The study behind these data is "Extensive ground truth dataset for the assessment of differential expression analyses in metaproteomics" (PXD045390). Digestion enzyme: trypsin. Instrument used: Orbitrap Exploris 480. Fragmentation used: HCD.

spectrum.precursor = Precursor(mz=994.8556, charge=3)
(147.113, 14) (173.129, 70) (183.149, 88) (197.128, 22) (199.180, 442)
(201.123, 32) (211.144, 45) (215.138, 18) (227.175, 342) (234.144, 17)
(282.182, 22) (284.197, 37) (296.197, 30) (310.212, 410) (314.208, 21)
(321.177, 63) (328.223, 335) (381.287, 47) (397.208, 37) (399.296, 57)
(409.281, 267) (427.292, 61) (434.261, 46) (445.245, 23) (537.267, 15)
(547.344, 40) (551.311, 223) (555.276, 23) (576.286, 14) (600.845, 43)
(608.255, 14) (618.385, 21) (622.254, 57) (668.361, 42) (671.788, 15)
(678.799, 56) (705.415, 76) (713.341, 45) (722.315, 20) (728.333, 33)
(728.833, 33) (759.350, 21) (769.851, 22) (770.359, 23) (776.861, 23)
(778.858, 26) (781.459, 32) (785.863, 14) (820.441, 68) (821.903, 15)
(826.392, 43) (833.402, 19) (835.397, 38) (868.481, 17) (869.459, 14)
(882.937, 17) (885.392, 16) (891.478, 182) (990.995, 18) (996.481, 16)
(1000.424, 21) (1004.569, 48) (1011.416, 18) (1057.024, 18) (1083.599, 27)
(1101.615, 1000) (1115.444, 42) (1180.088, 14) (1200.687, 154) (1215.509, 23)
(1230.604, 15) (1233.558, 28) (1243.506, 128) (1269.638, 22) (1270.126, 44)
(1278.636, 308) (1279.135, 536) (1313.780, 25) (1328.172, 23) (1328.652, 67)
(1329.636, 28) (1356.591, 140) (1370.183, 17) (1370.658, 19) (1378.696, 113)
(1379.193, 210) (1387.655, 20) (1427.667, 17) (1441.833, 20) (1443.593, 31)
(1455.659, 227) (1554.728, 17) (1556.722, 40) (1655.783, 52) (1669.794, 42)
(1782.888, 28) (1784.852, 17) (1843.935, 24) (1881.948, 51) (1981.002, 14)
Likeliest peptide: IITVPTFVMHGDDDQIVPIADSALLSSK
Estimated confidence: 0.99
Mods: none | Theoretical neutral mass: 2981.5420 Da | Mass error: +1.0 ppm | Matched intensity: 79% | Bond coverage: 19 of 27 | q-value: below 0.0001 | Neutral mass: 2981.545 Da | Residues the ladder does not order: P5-M9, G11-D14
Fragment ions: y1 at 147.113; int. TV-CO at 173.129; int. PI-CO at 183.149; int. VP at 197.128; a2 at 199.180; int. TV at 201.123; int. PI at 211.144; int. IT at 215.138; b2 at 227.175; y2 at 234.144; int. PIA at 282.182; int. ITV-H2O at 296.197; b3-H2O at 310.212; int. ITV at 314.208; y3 at 321.177; b3 at 328.223; int. PIAD at 397.208; a4 at 399.296; b4-H2O at 409.281; b4 at 427.292; y4 at 434.261; int. VPTF at 445.245; y5 at 547.344; y11^2 at 551.311; int. PIADSA at 555.276; int. PTFVM at 576.286; y12^2 at 600.845; y6 at 618.385; y7 at 705.415; int. PTFVMH at 713.341; y8 at 820.441; b15-H2O^2 at 826.392; b15^2 at 835.397; b16-H2O^2 at 882.937; y9 at 891.478; y19^2 at 990.995; y10 at 1004.569; y11-H2O at 1083.599; y11 at 1101.615; y12 at 1200.687; y24-H2O^2 at 1269.638; y24-NH3^2 at 1270.126; y24^2 at 1278.636; y24^2+i at 1279.135; y13 at 1313.780; y25^2 at 1328.172; y26-NH3^2 at 1370.183; y26^2 at 1378.696; y26^2+i at 1379.193; y14 at 1441.833; b15 at 1669.794; b16 at 1782.888; y18 at 1843.935; b17 at 1881.948; y19 at 1981.002